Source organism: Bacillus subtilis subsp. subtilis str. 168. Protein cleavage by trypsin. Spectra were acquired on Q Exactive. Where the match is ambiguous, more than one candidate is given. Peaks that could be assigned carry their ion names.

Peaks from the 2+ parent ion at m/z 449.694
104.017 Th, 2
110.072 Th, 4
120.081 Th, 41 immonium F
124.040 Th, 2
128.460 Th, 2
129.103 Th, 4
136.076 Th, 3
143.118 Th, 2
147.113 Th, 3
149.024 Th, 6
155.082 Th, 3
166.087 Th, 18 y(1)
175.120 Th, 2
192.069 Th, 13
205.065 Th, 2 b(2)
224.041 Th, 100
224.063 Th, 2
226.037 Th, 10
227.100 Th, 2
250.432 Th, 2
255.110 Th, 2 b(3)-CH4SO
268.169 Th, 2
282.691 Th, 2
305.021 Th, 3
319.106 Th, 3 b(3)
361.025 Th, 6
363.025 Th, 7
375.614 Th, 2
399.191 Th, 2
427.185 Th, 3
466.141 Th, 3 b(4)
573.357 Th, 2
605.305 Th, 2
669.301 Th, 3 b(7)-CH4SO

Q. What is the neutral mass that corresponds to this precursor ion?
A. From (m/z − 1.00728) × 2 we get 897.373 Da.

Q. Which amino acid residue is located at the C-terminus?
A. F = phenylalanine.

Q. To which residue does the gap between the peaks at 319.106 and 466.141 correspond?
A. Difference 147.035, in line with methionine (M) with oxidation (residue mass 147.035).

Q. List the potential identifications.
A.
* GM(+15.99)NM(+15.99)PGLF (fairly confident, 95%)

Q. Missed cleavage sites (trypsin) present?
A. It has none.

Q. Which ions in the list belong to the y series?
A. y1.

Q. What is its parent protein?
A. Nucleoid-associated protein YaaK (yaaK, P24281), residues 100 to 107.

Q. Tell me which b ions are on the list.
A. b2, b3 and b4.